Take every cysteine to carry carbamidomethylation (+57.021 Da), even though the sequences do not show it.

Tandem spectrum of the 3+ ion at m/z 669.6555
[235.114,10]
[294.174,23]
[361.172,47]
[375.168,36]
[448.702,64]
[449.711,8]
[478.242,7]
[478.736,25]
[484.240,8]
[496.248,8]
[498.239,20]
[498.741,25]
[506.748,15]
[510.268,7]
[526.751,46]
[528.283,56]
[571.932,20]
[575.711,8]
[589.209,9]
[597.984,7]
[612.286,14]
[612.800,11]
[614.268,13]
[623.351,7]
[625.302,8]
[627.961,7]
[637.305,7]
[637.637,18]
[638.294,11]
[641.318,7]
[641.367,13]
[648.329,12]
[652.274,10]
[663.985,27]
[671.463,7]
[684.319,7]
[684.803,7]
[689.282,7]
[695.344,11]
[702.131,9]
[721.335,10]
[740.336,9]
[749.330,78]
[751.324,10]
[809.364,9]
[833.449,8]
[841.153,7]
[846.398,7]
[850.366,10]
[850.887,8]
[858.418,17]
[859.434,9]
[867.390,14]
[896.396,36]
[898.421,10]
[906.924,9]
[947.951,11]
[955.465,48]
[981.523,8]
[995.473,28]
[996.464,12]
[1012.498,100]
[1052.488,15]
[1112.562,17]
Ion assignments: 235.114 [internal-PH], 294.174 [y2], 375.168 [b7(2+)], 448.702 [b8(2+)], 478.242 [y8(2+)], 498.239 [b9(2+)], 498.741 [b9(2+) M+1], 506.748 [y9(2+)], 526.751 [b10(2+)], 528.283 [y4], 612.286 [b6], 637.305 [y17(3+)], 641.367 [y5], 652.274 [internal-PISCGH], 663.985 [precursor-NH3(3+)], 721.335 [a7], 740.336 [b14(2+)], 749.330 [b7], 858.418 [y7], 896.396 [b8], 898.421 [y16-NH3(2+)], 906.924 [y16(2+)], 955.465 [y8], 995.473 [b9], 1012.498 [y9], 1052.488 [b10]
Likeliest peptide: PPISCGHFVGPGCLPHFK
Probability: 99%
Other candidates: none close
Modified residues: only the fixed ones; Molecular formula: C92H135N25O22S2; Monoisotopic mass: 2005.9655 Da; Intensity explained: 64%; Backbone bonds with an ion: 11 of 17; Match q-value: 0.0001

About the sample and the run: The peptides result from digestion with trypsin. Instrument for these spectra: timsTOF Pro.